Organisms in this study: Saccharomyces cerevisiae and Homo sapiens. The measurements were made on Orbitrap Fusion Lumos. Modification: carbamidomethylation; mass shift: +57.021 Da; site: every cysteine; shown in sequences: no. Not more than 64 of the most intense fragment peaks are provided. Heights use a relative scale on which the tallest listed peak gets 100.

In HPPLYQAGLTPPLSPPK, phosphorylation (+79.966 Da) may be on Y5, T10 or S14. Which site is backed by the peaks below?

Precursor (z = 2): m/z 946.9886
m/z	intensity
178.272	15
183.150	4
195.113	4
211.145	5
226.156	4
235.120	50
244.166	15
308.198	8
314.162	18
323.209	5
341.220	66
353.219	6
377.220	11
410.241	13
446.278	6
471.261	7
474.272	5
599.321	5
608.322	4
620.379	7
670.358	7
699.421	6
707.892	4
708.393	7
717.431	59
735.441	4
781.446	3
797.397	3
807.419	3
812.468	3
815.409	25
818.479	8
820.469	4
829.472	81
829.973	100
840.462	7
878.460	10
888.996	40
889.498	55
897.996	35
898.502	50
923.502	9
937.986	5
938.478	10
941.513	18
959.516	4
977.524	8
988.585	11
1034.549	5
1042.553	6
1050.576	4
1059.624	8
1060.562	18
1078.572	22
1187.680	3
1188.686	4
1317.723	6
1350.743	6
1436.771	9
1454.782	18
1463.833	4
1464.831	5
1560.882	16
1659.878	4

S14 carries the modification: HPPLYQAGLTPPLS[Phospho]PPK. Putting the modification on S14 matches y7 at 815.409 and b10 at 1078.572; putting it on T10 does not. It is S14, and not Y5, that fits y7 at 815.409, b9 at 977.524 and b10 at 1078.572.

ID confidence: secure
Interpreted peaks: {"829.973": "y16-H3PO4(2+) iso1", "829.472": "y16-H3PO4(2+)", "341.220": "y3", "717.431": "y7-H3PO4", "235.120": "b2", "898.502": "precursor-H3PO4(2+) iso1", "897.996": "precursor-H3PO4(2+)", "815.409": "y7", "1078.572": "b10", "314.162": "b3-H2O", "1454.782": "b14-H3PO4", "1060.562": "b10-H2O", "1560.882": "y15-H3PO4", "244.166": "y2", "410.241": "y4-H3PO4", "988.585": "y10-H3PO4", "938.478": "precursor-NH3(2+)", "878.460": "y16(2+)", "1059.624": "y11-H3PO4", "308.198": "int. PPL", "977.524": "b9", "818.479": "y8-H3PO4", "471.261": "int. PPLY", "670.358": "int. PPLYQA", "620.379": "y6-H3PO4", "1350.743": "y13-H3PO4", "1464.831": "y14-H3PO4 iso1", "937.986": "precursor-H2O(2+)", "211.145": "int. PL", "599.321": "int. PPLYQ", "323.209": "y3-H2O", "226.156": "y2-H2O", "183.150": "int. PL-CO", "959.516": "b9-H2O", "1050.576": "a10", "1463.833": "y14-H3PO4", "195.113": "int. PP", "608.322": "b5", "1188.686": "y12-H3PO4 iso1", "1187.680": "y12-H3PO4", "807.419": "b7", "797.397": "y7-H2O"}